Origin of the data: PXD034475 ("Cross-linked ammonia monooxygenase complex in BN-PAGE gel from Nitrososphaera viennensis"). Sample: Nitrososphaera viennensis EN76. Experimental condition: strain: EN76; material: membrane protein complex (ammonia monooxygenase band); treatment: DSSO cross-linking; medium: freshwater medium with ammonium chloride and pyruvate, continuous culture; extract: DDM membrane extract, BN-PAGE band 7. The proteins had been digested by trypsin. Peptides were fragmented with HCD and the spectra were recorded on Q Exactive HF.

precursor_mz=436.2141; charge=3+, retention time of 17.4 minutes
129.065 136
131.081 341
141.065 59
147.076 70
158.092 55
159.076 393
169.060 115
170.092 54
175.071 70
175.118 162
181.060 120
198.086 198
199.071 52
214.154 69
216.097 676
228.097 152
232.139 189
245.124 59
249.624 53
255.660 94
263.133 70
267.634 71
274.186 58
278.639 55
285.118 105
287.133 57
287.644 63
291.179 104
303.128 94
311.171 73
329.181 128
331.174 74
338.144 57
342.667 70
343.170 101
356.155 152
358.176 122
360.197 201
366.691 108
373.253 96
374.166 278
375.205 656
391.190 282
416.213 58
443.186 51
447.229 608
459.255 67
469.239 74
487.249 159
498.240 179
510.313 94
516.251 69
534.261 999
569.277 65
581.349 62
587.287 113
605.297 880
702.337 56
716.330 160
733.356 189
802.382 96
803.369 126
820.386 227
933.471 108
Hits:
1. ASSQISQASSQGR | confident
Mods: none; Formula: C50H87N19O22; Error: -5.2 ppm; Share of listed intensity explained: 72%; Measured neutral mass: 1305.620 Da; Residues whose order the peaks leave open: A1-S2, S3-Q4
Peak assignments:
a2+ 131.081
b2-H2O+ 141.065
SS-CO internal 147.076
y1-NH3+ 158.092
b2+ 159.076
SS internal 175.071
y1+ 175.118
SQ-H2O internal 198.086
SQ internal 216.097
b3-H2O+ 228.097
y2+ 232.139
y5++ 267.634
SSQ-H2O internal 285.118
SQA internal 287.133
SSQ internal 303.128
SQI-H2O internal 311.171
SQI internal 329.181
y3-NH3+ 343.170
b4-H2O+ 356.155
y7-H2O++ 358.176
y3+ 360.197
b4+ 374.166
SSQI internal 416.213
y4+ 447.229
a5+ 459.255
b5-H2O+ 469.239
b5+ 487.249
y5-H2O+ 516.251
y5+ 534.261
y6-H2O+ 587.287
y6+ 605.297
b7+ 702.337
y7-NH3+ 716.330
y7+ 733.356
y8-H2O+ 802.382
y8+ 820.386
y9+ 933.471